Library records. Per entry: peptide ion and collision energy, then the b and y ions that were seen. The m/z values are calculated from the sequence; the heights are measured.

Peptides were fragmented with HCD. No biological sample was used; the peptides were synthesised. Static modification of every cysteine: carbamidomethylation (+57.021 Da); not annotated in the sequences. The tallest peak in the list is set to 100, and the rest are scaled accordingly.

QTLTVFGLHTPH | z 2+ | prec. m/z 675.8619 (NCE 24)
156.077,32 = y1
230.114,50 = b2
253.130,73 = y2
343.198,18 = b3
354.177,32 = y3
404.709,9 = y7++
444.245,18 = b4
454.243,9 = y8++
491.236,23 = y4
504.767,14 = y9++
543.314,14 = b5
561.309,27 = y10++
604.320,9 = y5
611.833,18 = y11++
661.342,68 = y6
808.410,100 = y7
907.478,36 = y8
997.547,9 = b9
1008.526,45 = y9
1098.594,14 = b10
1121.610,32 = y10

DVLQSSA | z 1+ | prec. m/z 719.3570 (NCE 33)
177.087,11 = y2
215.103,100 = b2
264.119,6 = y3
328.187,46 = b3
392.178,11 = y4
456.245,10 = b4
505.262,6 = y5
543.277,4 = b5

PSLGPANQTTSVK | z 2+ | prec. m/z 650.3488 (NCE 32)
147.113,11 = y1
185.092,49 = b2
246.181,5 = y2
298.176,13 = b3
333.213,9 = y3
355.198,17 = b4
434.261,8 = y4
473.254,37 = y9++
501.764,24 = y10++
523.287,4 = b6
535.309,12 = y5
558.306,13 = y11++
601.822,3 = y12++
637.330,3 = b7
663.367,9 = y6
765.389,3 = b8
777.410,18 = y7
848.447,11 = y8
866.437,2 = b9
945.500,70 = y9
967.484,2 = b10
1002.521,100 = y10
1054.516,2 = b11
1115.605,34 = y11
1153.585,1 = b12
1202.638,33 = y12

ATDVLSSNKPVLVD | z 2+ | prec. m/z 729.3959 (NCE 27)
134.045,3 = y1
173.092,12 = b2
233.113,85 = y2
288.119,83 = b3
346.197,14 = y3
387.187,95 = b4
458.740,4 = b9++
500.271,49 = b5
507.267,11 = b10++
542.318,25 = y5
556.801,22 = b11++
587.304,17 = b6
613.343,38 = b12++
662.877,6 = b13++
670.413,10 = y6
674.336,3 = b7
784.456,14 = y7
788.378,5 = b8
871.488,29 = y8
916.473,10 = b9
958.520,100 = y9
1013.526,2 = b10
1071.604,61 = y10
1112.595,48 = b11
1170.673,6 = y11
1225.679,72 = b12
1285.700,6 = y12

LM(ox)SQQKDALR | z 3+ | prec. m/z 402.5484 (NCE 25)
175.119,9 = y1
261.127,6 = b2
288.203,3 = y2
301.685,3 = y5++
348.159,1 = b3
359.240,15 = y3
365.714,2 = y6++
424.203,1 = b7++
429.743,2 = y7++
473.259,99 = y8++
474.267,38 = y4
476.217,2 = b4
546.777,100 = y9++
602.362,10 = y5
604.276,1 = b5
730.421,12 = y6
858.479,1 = y7
918.435,1 = b8

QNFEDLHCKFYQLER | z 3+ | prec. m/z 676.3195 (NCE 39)
175.119,68 = y1
243.109,9 = b2
304.162,16 = y2
417.246,28 = y3
545.304,38 = y4
572.284,13 = y8++
640.814,24 = y9++
697.356,12 = y10++
708.367,83 = y5
754.869,7 = y11++
819.391,4 = y12++
855.436,100 = y6
892.925,4 = y13++
983.531,71 = y7
1143.562,97 = y8
1280.620,15 = y9

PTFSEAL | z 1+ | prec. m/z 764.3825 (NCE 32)
199.108,100 = b2
203.139,25 = y2
346.176,53 = b3
433.208,61 = b4
562.251,49 = b5
633.288,54 = b6

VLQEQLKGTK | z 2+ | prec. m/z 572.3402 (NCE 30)
147.113,28 = y1
213.160,40 = b2
341.218,16 = b3
402.235,4 = y7++
466.264,80 = y8++
499.287,12 = b9++
522.806,88 = y9++
803.462,100 = y7
931.521,72 = y8
997.568,12 = b9
1044.605,8 = y9